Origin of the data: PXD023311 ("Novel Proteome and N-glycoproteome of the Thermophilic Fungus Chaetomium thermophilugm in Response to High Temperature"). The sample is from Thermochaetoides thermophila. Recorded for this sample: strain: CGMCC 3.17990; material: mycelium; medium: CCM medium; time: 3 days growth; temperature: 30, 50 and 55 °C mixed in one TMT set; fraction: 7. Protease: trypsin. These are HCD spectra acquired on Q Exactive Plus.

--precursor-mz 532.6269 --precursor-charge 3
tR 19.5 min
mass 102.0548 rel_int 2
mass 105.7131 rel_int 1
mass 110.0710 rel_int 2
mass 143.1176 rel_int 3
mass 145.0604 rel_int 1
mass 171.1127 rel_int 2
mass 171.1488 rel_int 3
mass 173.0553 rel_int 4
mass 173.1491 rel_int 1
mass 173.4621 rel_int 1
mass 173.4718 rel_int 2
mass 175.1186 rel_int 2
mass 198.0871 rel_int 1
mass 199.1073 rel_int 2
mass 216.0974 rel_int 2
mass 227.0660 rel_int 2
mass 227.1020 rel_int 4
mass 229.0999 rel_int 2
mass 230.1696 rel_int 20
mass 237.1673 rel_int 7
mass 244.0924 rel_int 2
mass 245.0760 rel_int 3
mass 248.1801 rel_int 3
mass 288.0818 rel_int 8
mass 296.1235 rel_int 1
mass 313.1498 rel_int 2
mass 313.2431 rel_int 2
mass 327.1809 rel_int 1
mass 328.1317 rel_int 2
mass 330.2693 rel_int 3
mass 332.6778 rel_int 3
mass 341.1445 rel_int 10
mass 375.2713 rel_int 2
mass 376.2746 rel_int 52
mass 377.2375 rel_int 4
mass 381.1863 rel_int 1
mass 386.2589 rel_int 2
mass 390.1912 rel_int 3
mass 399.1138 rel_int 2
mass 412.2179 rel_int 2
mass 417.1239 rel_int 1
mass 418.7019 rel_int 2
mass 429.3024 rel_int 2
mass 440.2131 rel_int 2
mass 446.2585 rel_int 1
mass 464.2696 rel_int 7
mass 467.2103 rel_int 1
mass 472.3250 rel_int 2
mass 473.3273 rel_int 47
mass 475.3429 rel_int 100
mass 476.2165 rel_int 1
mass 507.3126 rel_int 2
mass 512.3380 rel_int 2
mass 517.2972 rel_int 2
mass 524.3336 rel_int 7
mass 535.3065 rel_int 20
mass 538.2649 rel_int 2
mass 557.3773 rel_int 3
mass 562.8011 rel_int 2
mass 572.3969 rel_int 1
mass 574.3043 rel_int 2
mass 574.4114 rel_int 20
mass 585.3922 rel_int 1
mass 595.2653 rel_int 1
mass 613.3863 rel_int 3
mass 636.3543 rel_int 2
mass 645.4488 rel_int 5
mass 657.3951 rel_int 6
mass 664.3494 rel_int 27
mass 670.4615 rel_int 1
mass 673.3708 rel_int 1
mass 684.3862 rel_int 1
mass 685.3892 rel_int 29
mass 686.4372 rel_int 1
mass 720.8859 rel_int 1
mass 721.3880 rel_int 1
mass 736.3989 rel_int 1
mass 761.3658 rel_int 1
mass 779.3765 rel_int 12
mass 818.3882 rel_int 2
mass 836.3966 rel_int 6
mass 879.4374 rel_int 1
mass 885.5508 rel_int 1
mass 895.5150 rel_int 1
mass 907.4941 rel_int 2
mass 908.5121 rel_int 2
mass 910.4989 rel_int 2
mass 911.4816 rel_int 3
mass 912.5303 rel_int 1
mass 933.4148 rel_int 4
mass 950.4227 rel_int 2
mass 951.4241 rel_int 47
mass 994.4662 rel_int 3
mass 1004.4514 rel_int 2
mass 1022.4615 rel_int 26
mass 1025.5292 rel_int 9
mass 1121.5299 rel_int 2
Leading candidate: [TMT6plex]-FSAEDGDAVVK[TMT6plex]
Conf.: 99%
Theoretical neutral mass: 1594.8608 Da | From protein: Peroxisomal hydratase-dehydrogenase-epimerase (CTHT_0039010, G0S3V4) | Protein's organism: Chaetomium thermophilum | Observed mass: 1594.859 Da | Order not fixed by the main ion series: none
What each peak is:
y2+: 475.3429
y1+: 376.2746
b7+: 951.4241
b4+: 664.3494
b8+: 1022.4615
b3+: 535.3065
y3+: 574.4114
whole tag: 230.1696
b5+: 779.3765
internal DGD: 288.0818
b2+: 464.2696
b6+: 836.3966
y4+: 645.4488
b7-H2O+: 933.4148
b1+: 377.2375
internal DG: 173.0553
a8+: 994.4662
internal AV-CO: 143.1176
internal ED: 245.0760
b9+: 1121.5299
b6-H2O+: 818.3882
b3-H2O+: 517.2972
a4+: 636.3543
a3+: 507.3126
internal ED-H2O: 227.0660
internal AV: 171.1127
internal GDA: 244.0924
imm. E: 102.0548
b8-H2O+: 1004.4514
b5-H2O+: 761.3658
internal EDGD: 417.1239
b2-H2O+: 446.2585
internal DG-CO: 145.0604